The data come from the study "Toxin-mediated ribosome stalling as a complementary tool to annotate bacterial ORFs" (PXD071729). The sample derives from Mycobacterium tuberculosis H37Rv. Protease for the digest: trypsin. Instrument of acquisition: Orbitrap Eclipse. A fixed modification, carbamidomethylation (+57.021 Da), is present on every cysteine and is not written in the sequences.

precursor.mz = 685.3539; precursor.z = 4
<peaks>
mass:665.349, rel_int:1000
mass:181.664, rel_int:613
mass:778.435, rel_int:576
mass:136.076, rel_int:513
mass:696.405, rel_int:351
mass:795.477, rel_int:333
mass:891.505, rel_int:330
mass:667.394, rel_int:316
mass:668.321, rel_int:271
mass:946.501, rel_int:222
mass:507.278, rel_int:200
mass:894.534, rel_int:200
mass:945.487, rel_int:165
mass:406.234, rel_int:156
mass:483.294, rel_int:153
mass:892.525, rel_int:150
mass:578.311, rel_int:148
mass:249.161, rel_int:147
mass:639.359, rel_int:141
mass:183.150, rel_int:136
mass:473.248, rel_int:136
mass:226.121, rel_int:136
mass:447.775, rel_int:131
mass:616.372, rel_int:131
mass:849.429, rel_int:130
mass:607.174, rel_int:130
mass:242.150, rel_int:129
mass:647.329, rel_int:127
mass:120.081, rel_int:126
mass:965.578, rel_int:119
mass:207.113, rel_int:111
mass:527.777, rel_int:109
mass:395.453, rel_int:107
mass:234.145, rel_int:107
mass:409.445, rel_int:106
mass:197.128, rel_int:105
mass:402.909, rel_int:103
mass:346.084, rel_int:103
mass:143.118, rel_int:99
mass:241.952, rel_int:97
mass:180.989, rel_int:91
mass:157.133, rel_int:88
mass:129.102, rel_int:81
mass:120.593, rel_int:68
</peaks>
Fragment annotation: y2 +SK (234.145), y4 +TA (406.234), y5 +T (507.278), y6 +A (578.311), y7 +S (665.349), y8 +L (778.435), y9 +L (891.505), b8 (696.405), b9 +V (795.477), b10 +V (894.534), b11 +A (965.578), y1-H2O (129.102), y7-H2O (647.329), a2 (157.133), int LQ (242.150), immonium Y (136.076)
Putative peptide: LALQAAGAVVAYLDDDNM[Oxidation]LLSATTASK - 90%
Modifications: oxidation on M18
Formula: C118H196N30O42S
Monoisotopic mass: 2737.3844 Da
Precursor mass error: +0.8 ppm
Matched intensity: 51%
Bonds covered: 11 of 26
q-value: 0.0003
Source protein: Polyribonucleotide nucleotidyltransferase (pnp, P9WI57)
Location: 34-60
Protein's organism: Mycobacterium tuberculosis
Neutral mass: 2737.386 Da
Order not fixed by the main ion series: L1-A8, Y12-M18, T24-A25, S26-K27